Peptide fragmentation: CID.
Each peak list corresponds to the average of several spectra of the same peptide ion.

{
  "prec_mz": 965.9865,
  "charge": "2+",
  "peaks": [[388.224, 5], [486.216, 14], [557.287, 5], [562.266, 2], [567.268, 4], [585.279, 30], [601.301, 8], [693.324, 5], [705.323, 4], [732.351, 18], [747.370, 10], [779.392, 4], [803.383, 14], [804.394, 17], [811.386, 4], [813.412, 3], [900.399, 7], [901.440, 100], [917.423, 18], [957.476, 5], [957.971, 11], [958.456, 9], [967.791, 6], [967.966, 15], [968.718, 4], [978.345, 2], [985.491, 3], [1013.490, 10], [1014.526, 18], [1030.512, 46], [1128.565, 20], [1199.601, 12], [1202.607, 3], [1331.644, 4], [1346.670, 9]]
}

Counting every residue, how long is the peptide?
A total of 18 residues.

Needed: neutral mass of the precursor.
A neutral mass of 1929.958 Da follows from (m/z − 1.00728) × 2.

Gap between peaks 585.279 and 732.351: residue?
The interval measures 147.072 and matches phenylalanine (F), residue mass 147.068.

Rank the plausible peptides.
AGEVEVFANLPGFPDNVR (near certain)

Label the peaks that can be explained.
901.440 = y8, 1030.512 = b10, 585.279 = b6, 1128.565 = y10, 1014.526 = y9, 732.351 = b7, 917.423 = b9, 804.394 = y7, 486.216 = b5, 803.383 = b8, 1199.601 = y11, 1013.490 = b10-17, 747.370 = y6, 1346.670 = y12, 900.399 = b9-17, 557.287 = a6, 388.224 = y3, 1331.644 = b13, 567.268 = b6-18

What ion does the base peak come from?
m/z 901.440: y8, the last 8 residues (PGFPDNVR), charge 1+.

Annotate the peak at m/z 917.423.
m/z 917.423, ion b9, the first 9 residues (AGEVEVFAN), charge 1+.

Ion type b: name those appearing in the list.
b5, b6, b7, b8, b9, b10 and b13.

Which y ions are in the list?
y3, y6, y7, y8, y9, y10, y11 and y12.